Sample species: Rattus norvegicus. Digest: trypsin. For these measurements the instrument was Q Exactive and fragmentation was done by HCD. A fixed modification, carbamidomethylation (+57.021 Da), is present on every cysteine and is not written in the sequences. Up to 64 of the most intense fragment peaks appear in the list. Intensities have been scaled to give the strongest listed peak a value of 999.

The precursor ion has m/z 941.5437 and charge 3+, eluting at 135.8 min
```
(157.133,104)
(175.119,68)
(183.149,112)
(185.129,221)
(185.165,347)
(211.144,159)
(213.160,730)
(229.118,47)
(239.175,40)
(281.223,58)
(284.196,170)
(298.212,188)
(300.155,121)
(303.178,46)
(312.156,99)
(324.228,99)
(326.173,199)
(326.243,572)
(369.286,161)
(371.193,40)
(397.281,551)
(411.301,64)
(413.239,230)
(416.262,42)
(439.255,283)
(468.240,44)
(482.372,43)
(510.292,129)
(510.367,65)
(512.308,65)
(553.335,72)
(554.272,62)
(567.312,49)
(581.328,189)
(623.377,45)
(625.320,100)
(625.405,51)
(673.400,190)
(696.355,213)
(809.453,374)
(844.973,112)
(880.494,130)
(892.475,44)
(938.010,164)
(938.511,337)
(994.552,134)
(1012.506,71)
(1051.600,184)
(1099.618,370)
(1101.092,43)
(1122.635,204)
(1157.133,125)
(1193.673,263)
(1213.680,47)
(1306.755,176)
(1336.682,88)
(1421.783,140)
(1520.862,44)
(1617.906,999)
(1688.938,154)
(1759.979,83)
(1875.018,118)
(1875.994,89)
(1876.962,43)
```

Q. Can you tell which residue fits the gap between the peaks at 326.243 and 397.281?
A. Measured gap 71.038 versus residue mass 71.037: a match to alanine (A).

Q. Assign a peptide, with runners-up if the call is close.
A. LVLAIDPLLDAAPVDIAALQHGSLLQR, 0.99

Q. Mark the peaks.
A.
  175.119 y1
  303.178 y2
  416.262 y3
  673.400 y6
  938.511 y8
  1051.600 y9
  1122.635 y10
  1193.673 y11
  1306.755 y12
  1421.783 y13
  1520.862 y14
  1617.906 y15
  809.453 y15++
  1688.938 y16
  844.973 y16++
  1759.979 y17
  880.494 y17++
  1875.018 y18
  938.010 y18++
  994.552 y19++
  1099.618 y21++
  1157.133 y22++
  1213.680 y23++
  213.160 b2
  326.243 b3
  397.281 b4
  510.367 b5
  185.165 a2
  369.286 a4
  482.372 a5
  157.133 internal-LA-CO
  183.149 internal-PL-CO
  185.129 internal-LA
  211.144 internal-PL
  229.118 internal-ID
  284.196 internal-VLA
  298.212 internal-LAI
  300.155 internal-AID
  312.156 internal-PVD
  324.228 internal-PLL
  326.173 internal-IDP
  371.193 internal-LDAA
  413.239 internal-LAID
  439.255 internal-IDPL
  510.292 internal-PLLDA
  567.312 internal-PVDIAA
  581.328 internal-PLLDAA

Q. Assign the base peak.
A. m/z 1617.906 is identified as y15, representing the last 15 residues (PVDIAALQHGSLLQR), charge 1+.

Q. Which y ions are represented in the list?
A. y1, y2, y3, y6, y8, y9, y10, y11, y12, y13, y14, y15, y16, y17, y18, y19, y21, y22 and y23.